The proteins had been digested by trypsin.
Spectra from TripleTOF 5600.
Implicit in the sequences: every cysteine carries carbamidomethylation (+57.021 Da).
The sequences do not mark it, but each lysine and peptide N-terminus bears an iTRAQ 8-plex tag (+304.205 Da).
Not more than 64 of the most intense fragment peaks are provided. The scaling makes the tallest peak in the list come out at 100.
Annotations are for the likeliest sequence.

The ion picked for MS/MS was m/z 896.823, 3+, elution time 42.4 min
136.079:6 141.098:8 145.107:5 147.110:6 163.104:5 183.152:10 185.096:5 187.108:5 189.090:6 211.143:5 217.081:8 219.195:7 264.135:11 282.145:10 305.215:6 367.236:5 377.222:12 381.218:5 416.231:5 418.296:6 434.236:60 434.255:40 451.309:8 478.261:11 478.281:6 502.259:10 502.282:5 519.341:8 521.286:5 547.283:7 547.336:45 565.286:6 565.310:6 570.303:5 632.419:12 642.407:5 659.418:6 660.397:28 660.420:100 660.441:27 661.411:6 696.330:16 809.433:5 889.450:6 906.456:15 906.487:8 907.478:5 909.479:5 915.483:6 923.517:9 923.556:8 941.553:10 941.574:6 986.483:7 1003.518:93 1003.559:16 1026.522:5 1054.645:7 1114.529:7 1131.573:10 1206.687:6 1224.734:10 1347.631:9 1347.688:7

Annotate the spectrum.
377.22 = y3, 434.24 = y4, 696.33 = y6, 906.46 = y8, 1003.52 = y9, 502.26 = y9++, 1131.57 = y10, 1347.63 = y12, 434.26 = b1, 547.34 = b2, 660.42 = b3, 941.55 = b6, 1054.65 = b7, 416.23 = y4-H2O, 889.45 = y8-NH3, 986.48 = y9-NH3, 1114.53 = y10-NH3, 642.41 = b3-H2O, 923.56 = b6-H2O, 1224.73 = b9-H2O, 519.34 = a2, 632.42 = a3, 187.11 = int(SV), 211.14 = int(LP), 217.08 = int(SE), 264.14 = int(PPS-H2O), 282.15 = int(PPS)

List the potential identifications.
EILPPSLTSVSEQPPLFDGTTR [almost certain, 99%]